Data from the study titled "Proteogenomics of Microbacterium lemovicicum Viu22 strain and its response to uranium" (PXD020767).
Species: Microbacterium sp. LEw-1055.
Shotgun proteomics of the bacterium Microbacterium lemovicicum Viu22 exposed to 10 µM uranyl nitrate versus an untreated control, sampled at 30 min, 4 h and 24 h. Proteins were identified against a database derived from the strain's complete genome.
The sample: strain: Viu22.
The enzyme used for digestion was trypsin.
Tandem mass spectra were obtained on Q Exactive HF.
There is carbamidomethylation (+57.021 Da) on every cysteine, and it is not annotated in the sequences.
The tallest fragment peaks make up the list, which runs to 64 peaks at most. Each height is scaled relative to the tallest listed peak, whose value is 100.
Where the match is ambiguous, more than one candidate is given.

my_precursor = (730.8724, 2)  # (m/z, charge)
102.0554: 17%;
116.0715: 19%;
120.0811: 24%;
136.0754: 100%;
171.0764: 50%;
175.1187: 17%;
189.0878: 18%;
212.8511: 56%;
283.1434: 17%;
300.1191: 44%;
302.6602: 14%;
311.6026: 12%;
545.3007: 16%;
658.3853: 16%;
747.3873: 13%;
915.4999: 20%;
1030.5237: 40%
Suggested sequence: STELDWALEQLR [99%]
Mods: none
Molecular formula: C64H101N17O22
Explained intensity: 48%
Backbone bonds with an ion: 6 of 11
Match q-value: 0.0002
Neutral mass: 1459.730 Da
Residues the ladder does not order: S1-T2, E3-L4, W6-A7, E9-L11
Peaks accounted for:
imm(E)	102.0554
b2-H2O	171.0764
y1	175.1187
b2	189.0878
b3-H2O	300.1191
y4	545.3007
y5	658.3853
y7	915.4999
y8	1030.5237